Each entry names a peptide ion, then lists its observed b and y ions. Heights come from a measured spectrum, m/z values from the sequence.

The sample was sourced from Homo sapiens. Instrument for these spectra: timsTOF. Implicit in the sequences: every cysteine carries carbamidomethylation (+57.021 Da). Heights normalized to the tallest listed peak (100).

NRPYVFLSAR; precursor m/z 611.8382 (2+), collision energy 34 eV
peak(271.151, 44.8) b2+
peak(446.272, 40.9) y4+
peak(531.267, 19.2) b4+
peak(593.341, 38.9) y5+
peak(630.336, 68.9) b5+
peak(692.409, 36.0) y6+
peak(777.404, 100.0) b6+
peak(855.472, 28.6) y7+
peak(952.525, 46.8) y8+
peak(977.520, 36.0) b8+
peak(1048.557, 27.6) b9+

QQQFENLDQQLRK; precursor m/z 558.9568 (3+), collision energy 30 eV
peak(303.214, 29.0) y2+
peak(394.225, 18.7) y6++
peak(416.298, 26.2) y3+
peak(450.767, 38.5) y7++
peak(507.788, 30.9) y8++
peak(532.251, 16.1) b4+
peak(544.357, 24.2) y4+
peak(572.309, 100.0) y9++
peak(645.844, 28.4) y10++
peak(661.294, 20.9) b5+
peak(672.415, 28.4) y5+
peak(709.873, 34.3) y11++
peak(764.879, 20.1) b12++
peak(773.902, 17.0) y12++
peak(775.337, 24.5) b6+
peak(787.442, 34.8) y6+
peak(900.526, 11.7) y7+
peak(1014.569, 30.9) y8+
peak(1143.612, 14.8) y9+
peak(1290.680, 10.0) y10+

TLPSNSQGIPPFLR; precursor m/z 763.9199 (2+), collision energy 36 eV
peak(215.139, 56.5) b2+
peak(399.224, 20.1) b4+
peak(513.267, 27.2) b5+
peak(532.324, 48.1) y4+
peak(600.299, 29.7) b6+
peak(629.377, 100.0) y5+
peak(728.357, 38.9) b7+
peak(742.461, 16.3) y6+
peak(785.379, 27.2) b8+
peak(799.482, 66.5) y7+
peak(898.463, 30.5) b9+
peak(927.541, 15.5) y8+
peak(1014.573, 24.7) y9+
peak(1128.616, 17.2) y10+
peak(1215.648, 26.8) y11+
peak(1312.701, 26.0) y12+

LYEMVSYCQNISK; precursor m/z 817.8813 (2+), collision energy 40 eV
peak(234.145, 46.2) y2+
peak(277.155, 77.8) b2+
peak(406.197, 100.0) b3+
peak(461.272, 33.0) y4+
peak(537.238, 92.4) b4+
peak(589.330, 43.4) y5+
peak(636.306, 40.6) b5+
peak(723.338, 28.3) b6+
peak(749.361, 54.2) y6+
peak(912.424, 83.5) y7+
peak(999.456, 67.9) y8+
peak(1098.525, 52.3) y9+
peak(1174.491, 28.3) b9+
peak(1229.565, 46.2) y10+
peak(1288.534, 17.5) b10+
peak(1358.608, 25.5) y11+
peak(1401.618, 17.9) b11+
peak(1488.650, 25.5) b12+
peak(1521.671, 29.2) y12+

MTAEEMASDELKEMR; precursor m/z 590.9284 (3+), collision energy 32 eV
peak(304.133, 44.7) b3+
peak(306.159, 36.2) y2+
peak(403.215, 68.8) y6++
peak(433.175, 42.7) b4+
peak(435.202, 54.8) y3+
peak(460.729, 36.7) y7++
peak(504.245, 85.4) y8++
peak(539.763, 45.2) y9++
peak(562.218, 45.7) b5+
peak(563.297, 100.0) y4+
peak(605.284, 73.4) y10++
peak(669.805, 73.9) y11++
peak(676.381, 65.8) y5+
peak(734.326, 51.3) y12++
peak(769.845, 93.5) y13++
peak(805.424, 25.1) y6+
peak(820.369, 59.8) y14++
peak(920.451, 55.8) y7+
peak(1007.483, 61.8) y8+
peak(1078.520, 24.1) y9+
peak(1209.560, 48.2) y10+
peak(1338.603, 33.7) y11+
peak(1467.645, 24.1) y12+